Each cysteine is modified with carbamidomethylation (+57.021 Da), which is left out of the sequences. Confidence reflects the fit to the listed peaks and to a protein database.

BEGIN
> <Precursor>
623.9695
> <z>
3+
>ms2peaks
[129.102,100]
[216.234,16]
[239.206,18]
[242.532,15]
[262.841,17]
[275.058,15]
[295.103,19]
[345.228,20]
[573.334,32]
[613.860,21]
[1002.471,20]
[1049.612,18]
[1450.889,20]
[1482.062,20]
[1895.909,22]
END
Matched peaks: 345.228: y3 +AVR, 573.334: y5 +LD
Best hit: KGQNYMSNDKMLDAVR (low)

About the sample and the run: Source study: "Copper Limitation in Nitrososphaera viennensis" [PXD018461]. Sample from Nitrososphaera viennensis EN76. Sample details: strain: EN76; material: cells; treatment: copper limitation (TETA chelator); time: 13 days; extract: TRIzol protein extract. The proteins underwent trypsin digestion. Measurements were performed with Q Exactive Plus as the instrument. These are deconvoluted peaks, so an ion of higher charge, the precursor included, can appear at its 1+ m/z.